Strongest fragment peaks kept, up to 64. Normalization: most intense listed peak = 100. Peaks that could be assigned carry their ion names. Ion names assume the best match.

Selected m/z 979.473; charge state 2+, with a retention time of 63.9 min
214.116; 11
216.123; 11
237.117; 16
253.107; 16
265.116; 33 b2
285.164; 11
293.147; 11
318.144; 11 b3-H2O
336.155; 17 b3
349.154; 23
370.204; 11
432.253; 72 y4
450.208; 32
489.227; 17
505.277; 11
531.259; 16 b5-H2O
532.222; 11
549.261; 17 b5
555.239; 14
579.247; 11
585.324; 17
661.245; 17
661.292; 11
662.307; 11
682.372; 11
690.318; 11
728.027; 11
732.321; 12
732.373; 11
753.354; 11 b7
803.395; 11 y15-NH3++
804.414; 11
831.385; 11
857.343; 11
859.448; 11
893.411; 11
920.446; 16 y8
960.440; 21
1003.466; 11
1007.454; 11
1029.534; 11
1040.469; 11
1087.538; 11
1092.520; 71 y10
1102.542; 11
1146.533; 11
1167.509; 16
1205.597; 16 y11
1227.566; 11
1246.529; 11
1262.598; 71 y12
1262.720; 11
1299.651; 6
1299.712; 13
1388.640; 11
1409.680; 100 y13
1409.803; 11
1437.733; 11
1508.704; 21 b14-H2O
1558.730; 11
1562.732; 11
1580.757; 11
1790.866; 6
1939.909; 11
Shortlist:
  TYANVFGIGDC[Carbamidomethyl]TNLPTSK (90%)
Mods: carbamidomethylation on C11; Calculated monoisotopic mass: 1956.9251 Da; Explained intensity: 44%; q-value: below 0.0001

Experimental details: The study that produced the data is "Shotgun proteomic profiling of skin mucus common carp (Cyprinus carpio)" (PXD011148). Taxon: Cyprinus carpio. The study examines how common carp skin mucus proteins change after exposure to the ciliate parasite Ichthyophthirius multifiliis. Fish were exposed by cohabitation with naturally infected gourami, and their skin mucus was sampled at 1 and 9 days post-exposure, alongside non-exposed controls (3 fish per group). Sample details: material: skin mucus; treatment: Ichthyophthirius multifiliis exposure by cohabitation; time: 1 day post-exposure; group: exposed 1 day. The protease here was trypsin. Run on TripleTOF 5600.